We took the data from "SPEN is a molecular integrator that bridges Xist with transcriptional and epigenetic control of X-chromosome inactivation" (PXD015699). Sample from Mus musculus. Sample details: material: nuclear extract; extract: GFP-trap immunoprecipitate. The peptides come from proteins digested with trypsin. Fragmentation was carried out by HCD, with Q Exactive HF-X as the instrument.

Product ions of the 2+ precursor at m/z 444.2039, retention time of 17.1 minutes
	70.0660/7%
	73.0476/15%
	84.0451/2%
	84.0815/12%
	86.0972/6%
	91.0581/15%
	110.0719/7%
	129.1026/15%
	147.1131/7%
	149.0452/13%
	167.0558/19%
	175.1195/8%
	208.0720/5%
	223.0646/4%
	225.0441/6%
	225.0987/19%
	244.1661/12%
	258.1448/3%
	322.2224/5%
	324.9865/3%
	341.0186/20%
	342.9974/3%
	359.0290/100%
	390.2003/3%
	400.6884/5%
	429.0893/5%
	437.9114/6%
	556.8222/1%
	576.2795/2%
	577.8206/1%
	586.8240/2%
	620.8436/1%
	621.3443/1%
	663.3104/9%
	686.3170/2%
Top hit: SHSWNEK (firm)
PTMs: none
Chemical formula: C38H54N12O13
Matched intensity: 24%
Bond coverage: 5 of 6
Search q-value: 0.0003
Species: Mus musculus
Fragment matches:
147.11 → y(1)
390.20 → y(3)
576.28 → y(4)
663.31 → y(5)
400.69 → y(6)(2+)
225.10 → b(2)
129.10 → y(1)-H2O
258.14 → y(2)-H2O
84.05 → imm. E-H2O
84.08 → imm. K-NH3
110.07 → imm. H